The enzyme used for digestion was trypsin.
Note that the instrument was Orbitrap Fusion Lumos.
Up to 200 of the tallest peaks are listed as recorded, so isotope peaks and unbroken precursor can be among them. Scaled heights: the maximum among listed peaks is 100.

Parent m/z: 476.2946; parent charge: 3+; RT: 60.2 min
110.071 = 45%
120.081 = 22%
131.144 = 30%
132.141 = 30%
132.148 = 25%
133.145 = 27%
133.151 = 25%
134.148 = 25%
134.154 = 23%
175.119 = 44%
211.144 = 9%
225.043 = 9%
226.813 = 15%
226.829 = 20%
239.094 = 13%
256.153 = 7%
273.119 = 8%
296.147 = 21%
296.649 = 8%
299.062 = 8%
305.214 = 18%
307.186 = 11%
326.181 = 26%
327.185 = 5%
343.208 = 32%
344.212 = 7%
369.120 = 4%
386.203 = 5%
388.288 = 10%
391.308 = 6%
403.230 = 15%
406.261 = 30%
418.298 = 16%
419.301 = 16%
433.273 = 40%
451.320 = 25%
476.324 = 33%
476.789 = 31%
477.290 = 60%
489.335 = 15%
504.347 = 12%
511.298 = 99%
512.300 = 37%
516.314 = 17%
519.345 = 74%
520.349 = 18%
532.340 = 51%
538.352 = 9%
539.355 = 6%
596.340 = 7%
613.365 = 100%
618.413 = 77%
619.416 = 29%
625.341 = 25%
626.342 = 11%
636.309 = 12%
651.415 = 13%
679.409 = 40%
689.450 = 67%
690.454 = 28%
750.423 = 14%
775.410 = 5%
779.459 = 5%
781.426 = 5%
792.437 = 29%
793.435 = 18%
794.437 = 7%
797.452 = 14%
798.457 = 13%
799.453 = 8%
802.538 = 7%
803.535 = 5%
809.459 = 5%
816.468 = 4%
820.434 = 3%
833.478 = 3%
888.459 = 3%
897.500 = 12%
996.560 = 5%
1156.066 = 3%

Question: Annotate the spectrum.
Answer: 175.119: y1 +R, 343.208: y3 +PA, 511.298: y5 +PA, 256.153: y5²⁺, 625.341: y6 +N, 809.459: y8 +AL, 406.261: b1 +(tmtpro)-T, 519.345: b2 +I, 618.413: b3 +V, 689.450: b4 +A, 802.538: b5 +L, 326.181: y3-NH3, 792.437: y8-NH3, 305.214: cleaved tag, 131.144: reporter ion, 132.141: reporter ion, 132.148: reporter ion, 133.145: reporter ion, 133.151: reporter ion, 134.148: reporter ion, 134.154: reporter ion, 327.185: y3-NH3 13C, 344.212: y3 13C, 512.300: y5 13C, 520.349: b2 13C, 619.416: b3 13C, 626.342: y6 13C, 690.454: b4 13C, 793.435: y8-NH3 13C, 794.437: y8-NH3 13C2, 803.535: b5 13C

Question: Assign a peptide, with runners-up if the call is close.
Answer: (tmtpro)-TIVALNPAPAR [near certain]
Probable second peptide in the scan: (tmtpro)-QVFHPLLDR [z=3] - 403.230: y3, 516.314: y4, 532.340: b2, 613.365: y5, 679.409: b3, 750.423: y6, 816.468: b4, 996.560: y8